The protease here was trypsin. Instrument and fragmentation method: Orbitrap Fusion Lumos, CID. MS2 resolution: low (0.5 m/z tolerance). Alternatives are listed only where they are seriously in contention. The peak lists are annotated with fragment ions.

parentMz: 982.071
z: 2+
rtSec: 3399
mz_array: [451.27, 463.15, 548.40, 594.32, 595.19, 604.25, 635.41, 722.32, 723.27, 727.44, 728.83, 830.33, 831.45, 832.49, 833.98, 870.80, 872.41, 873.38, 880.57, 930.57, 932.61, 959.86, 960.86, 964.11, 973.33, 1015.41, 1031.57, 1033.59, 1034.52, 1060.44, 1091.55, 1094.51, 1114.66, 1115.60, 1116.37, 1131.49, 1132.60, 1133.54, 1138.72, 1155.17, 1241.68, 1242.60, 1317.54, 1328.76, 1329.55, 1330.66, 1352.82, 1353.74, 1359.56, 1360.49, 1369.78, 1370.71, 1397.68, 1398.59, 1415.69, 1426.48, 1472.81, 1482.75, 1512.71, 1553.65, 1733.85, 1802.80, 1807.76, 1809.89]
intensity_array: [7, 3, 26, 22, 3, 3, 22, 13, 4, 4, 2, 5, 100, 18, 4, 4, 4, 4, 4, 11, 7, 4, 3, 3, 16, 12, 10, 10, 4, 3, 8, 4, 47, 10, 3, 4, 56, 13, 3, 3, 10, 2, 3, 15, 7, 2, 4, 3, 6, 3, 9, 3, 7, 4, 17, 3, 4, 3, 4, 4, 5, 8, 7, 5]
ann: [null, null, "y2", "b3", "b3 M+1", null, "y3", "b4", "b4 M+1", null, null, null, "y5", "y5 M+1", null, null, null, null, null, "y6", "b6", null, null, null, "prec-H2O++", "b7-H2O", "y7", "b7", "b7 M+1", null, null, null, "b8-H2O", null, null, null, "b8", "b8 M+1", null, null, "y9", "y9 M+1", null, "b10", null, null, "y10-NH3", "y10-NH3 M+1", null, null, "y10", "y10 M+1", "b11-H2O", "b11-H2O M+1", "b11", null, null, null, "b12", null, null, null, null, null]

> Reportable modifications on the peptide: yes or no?
Yes, it is modified: a TMTpro tag on the N-terminus and a TMTpro tag on K13.

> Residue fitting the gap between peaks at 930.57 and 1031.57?
The residue matching the gap of 101.00 is threonine (T), residue mass 101.05.

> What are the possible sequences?
(tmtpro)-SSDQPLTVPVSPK(tmtpro)
ID confidence: 0.99

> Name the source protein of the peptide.
Targeting protein for Xklp2 (TPX2, Q9ULW0), residues 728 to 740.

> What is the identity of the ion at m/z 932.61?
The peak at m/z 932.61 belongs to b6, i.e. the first 6 residues (SSDQPL), charge 1+.

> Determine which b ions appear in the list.
b3, b4, b6, b7, b8, b10, b11 and b12.

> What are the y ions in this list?
y2, y3, y5, y6, y7, y9 and y10.